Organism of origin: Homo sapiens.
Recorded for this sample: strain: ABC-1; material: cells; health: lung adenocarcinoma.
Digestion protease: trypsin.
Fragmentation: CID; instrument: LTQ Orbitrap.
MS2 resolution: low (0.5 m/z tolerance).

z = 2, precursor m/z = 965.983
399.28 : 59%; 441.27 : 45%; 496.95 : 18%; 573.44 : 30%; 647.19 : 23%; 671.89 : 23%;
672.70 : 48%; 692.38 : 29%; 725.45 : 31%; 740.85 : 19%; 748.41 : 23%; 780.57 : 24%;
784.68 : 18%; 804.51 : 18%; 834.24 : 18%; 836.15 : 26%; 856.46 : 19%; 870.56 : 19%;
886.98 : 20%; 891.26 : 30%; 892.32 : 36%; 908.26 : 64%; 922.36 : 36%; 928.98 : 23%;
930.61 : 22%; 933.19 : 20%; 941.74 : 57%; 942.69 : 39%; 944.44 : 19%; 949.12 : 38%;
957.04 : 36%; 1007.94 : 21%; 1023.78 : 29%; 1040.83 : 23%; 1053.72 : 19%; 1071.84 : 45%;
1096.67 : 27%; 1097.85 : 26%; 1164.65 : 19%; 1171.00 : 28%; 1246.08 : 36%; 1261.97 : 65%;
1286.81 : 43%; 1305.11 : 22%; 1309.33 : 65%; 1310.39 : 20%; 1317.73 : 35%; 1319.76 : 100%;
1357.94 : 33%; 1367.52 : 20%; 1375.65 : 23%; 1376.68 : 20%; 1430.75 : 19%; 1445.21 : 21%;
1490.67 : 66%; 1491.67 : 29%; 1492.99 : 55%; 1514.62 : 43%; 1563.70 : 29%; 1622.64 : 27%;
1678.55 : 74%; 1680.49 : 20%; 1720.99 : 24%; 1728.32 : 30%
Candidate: RPYGVGLLIAGYDDMGPH
P(correct): 80%
Neutral mass: 1929.951 Da
Peak annotations: 399.28 = b3-H2O | 441.27 = y4 | 573.44 = b5 | 725.45 = b7-H2O | 834.24 = y7 | 856.46 = b8 | 891.26 = y8 | 957.04 = parent-H2O(2+) | 1375.65 = b13 | 1376.68 = b13+i | 1490.67 = b14 | 1491.67 = b14+i | 1514.62 = y15 | 1678.55 = b16